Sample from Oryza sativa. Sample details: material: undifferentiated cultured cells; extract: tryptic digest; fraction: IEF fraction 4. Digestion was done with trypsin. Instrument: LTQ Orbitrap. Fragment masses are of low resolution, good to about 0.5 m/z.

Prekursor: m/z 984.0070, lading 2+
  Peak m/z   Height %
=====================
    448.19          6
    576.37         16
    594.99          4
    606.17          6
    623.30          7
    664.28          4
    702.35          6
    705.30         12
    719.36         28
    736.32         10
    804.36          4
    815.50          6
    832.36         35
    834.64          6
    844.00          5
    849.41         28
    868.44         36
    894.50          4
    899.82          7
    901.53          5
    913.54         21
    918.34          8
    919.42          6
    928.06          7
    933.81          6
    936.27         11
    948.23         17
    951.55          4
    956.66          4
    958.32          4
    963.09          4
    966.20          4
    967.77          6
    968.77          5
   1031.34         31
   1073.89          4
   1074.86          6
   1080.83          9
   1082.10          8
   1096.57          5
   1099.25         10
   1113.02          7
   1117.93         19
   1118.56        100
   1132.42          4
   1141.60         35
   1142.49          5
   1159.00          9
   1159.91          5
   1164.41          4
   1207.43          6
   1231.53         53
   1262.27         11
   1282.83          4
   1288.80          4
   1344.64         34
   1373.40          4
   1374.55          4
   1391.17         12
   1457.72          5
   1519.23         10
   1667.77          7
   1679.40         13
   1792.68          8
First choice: ANNPLLLISYYEQC(cam)LR - 0.99
Modifications: carbamidomethylation on C14
Elemental formula: C88H139N23O26S
Theoretical neutral mass: 1965.9982 Da
Intensity explained: 61%
Bonds covered: 12 of 15
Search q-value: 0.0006
From protein: Probable chromo domain-containing protein LHP1 (LHP1, Q339W7)
Species: Oryza sativa
Precursor neutral mass: 1965.999 Da
Order taken from the database: P4-L5, C14-L15
Assigned peaks:
1118.56 → y(8)
1231.53 → y(9)
868.44 → y(6)
832.36 → b(8)-NH3
1344.64 → y(10)
1031.34 → y(7)
719.36 → b(7)-NH3
849.41 → b(8)
948.23 → y(15)^2
576.37 → y(4)
705.30 → y(5)
936.27 → b(9)
736.32 → b(7)
1099.25 → b(10)
918.34 → b(9)-H2O
1792.68 → b(15)
1667.77 → y(13)
623.30 → b(6)
606.17 → b(6)-NH3
448.19 → y(3)
1457.72 → y(11)
1374.55 → b(12)-NH3